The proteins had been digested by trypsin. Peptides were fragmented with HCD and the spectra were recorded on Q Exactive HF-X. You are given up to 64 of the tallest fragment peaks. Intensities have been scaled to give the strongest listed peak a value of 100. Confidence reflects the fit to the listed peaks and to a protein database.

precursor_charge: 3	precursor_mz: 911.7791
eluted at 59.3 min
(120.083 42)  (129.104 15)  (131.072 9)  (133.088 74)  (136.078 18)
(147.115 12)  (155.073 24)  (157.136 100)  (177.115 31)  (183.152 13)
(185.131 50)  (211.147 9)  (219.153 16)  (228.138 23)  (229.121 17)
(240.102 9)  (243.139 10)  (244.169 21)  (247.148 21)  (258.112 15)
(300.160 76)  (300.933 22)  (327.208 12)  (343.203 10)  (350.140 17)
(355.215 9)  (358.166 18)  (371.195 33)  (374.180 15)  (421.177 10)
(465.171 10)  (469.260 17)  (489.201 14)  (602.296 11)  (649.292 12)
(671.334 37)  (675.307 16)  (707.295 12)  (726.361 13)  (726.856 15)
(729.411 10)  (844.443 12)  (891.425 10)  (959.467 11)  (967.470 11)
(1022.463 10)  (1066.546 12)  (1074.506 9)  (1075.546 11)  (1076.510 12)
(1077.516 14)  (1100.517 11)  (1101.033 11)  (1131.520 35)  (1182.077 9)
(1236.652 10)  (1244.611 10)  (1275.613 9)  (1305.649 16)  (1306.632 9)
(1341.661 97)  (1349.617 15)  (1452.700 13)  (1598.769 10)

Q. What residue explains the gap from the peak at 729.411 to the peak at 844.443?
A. Between the peaks lies a gap of 115.032, matching aspartate (D), for which the residue mass is 115.027.

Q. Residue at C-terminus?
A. K (lysine).

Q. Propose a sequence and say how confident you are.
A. ALDAYDLEMIEQPLGDDDFINHAK, probability 99%

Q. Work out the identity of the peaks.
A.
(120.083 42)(immonium F)  (129.104 15)(y1-H2O)  (131.072 9)(?)  (133.088 74)(?)  (136.078 18)(immonium Y)
(147.115 12)(y1)  (155.073 24)(?)  (157.136 100)(a2)  (177.115 31)(?)  (183.152 13)(int(PL-CO))
(185.131 50)(b2)  (211.147 9)(int(PL))  (219.153 16)(?)  (228.138 23)(int(IN))  (229.121 17)(int(LD))
(240.102 9)(int(EQ-H2O))  (243.139 10)(int(LE))  (244.169 21)(?)  (247.148 21)(?)  (258.112 15)(int(EQ))
(300.160 76)(b3)  (300.933 22)(?)  (327.208 12)(?)  (343.203 10)(a4)  (350.140 17)(int(DAY))
(355.215 9)(y3)  (358.166 18)(int(DLE))  (371.195 33)(b4)  (374.180 15)(int(LEM))  (421.177 10)(?)
(465.171 10)(int(DAYD))  (469.260 17)(y4)  (489.201 14)(?)  (602.296 11)(?)  (649.292 12)(b6)
(671.334 37)(y12^2)  (675.307 16)(?)  (707.295 12)(?)  (726.361 13)(y13-H2O^2)  (726.856 15)(y13-NH3^2)
(729.411 10)(y6)  (844.443 12)(y7)  (891.425 10)(b8)  (959.467 11)(y8)  (967.470 11)(?)
(1022.463 10)(b9)  (1066.546 12)(?)  (1074.506 9)(y9)  (1075.546 11)(?)  (1076.510 12)(?)
(1077.516 14)(?)  (1100.517 11)(y19^2)  (1101.033 11)(?)  (1131.520 35)(y10)  (1182.077 9)(y20^2)
(1236.652 10)(?)  (1244.611 10)(y11)  (1275.613 9)(?)  (1305.649 16)(?)  (1306.632 9)(?)
(1341.661 97)(y12)  (1349.617 15)(?)  (1452.700 13)(y13-NH3)  (1598.769 10)(y14)